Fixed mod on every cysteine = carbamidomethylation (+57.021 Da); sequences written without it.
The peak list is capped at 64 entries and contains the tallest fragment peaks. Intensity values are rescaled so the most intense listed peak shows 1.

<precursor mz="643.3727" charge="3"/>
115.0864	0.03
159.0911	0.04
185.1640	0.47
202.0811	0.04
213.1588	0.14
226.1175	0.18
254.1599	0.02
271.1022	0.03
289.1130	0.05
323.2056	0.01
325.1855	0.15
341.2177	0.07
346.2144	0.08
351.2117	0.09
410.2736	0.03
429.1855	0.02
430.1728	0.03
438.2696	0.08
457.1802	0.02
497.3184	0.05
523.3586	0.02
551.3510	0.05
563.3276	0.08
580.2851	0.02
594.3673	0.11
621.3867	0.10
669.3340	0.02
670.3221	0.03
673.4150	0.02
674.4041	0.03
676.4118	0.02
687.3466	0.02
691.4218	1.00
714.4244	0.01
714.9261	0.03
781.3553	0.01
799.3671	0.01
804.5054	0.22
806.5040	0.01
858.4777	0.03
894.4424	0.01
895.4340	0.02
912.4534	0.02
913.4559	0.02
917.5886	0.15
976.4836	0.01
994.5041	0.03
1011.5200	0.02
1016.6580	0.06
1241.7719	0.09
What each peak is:
| m/z | ion |
|---|---|
| 341.2177 | y3 |
| 497.3184 | y4 |
| 594.3673 | y5 |
| 691.4218 | y6 |
| 346.2144 | y6(2+) |
| 804.5054 | y7 |
| 917.5886 | y8 |
| 1016.6580 | y9 |
| 1241.7719 | y11 |
| 621.3867 | y11(2+) |
| 714.4244 | y12(2+) |
| 858.4777 | y15(2+) |
| 213.1588 | b2 |
| 687.3466 | b6 |
| 912.4534 | b8 |
| 1011.5200 | b9 |
| 323.2056 | y3-18 |
| 669.3340 | b6-18 |
| 670.3221 | b6-17 |
| 894.4424 | b8-18 |
| 895.4340 | b8-17 |
| 994.5041 | b9-17 |
| 185.1640 | a2 |
| 202.0811 | SN internal |
| 226.1175 | PQ internal |
| 254.1599 | PR internal |
| 271.1022 | SNS-18 internal |
| 289.1130 | SNS internal |
| 325.1855 | PQV internal |
| 351.2117 | PPR internal |
| 438.2696 | PQVI internal |
| 551.3510 | PQVIL internal |
| 159.0911 | W immonium |
| 913.4559 | b8 iso1 |
Leading candidate: LVSNSWPQVILPPRPPK [99%]
Chemical formula: C91H146N24O22
Monoisotopic mass: 1927.1044 Da
Error: -4.2 ppm
Share of listed intensity explained: 90%
Bonds covered: 10 of 16
Taxon: Homo sapiens
Measured neutral mass: 1927.096 Da
Residues the ladder does not order: L1-V2, S3-S5, P7-Q8, P15-K17

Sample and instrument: Sample species: Homo sapiens. The digestion used trypsin. Fragmentation type: HCD.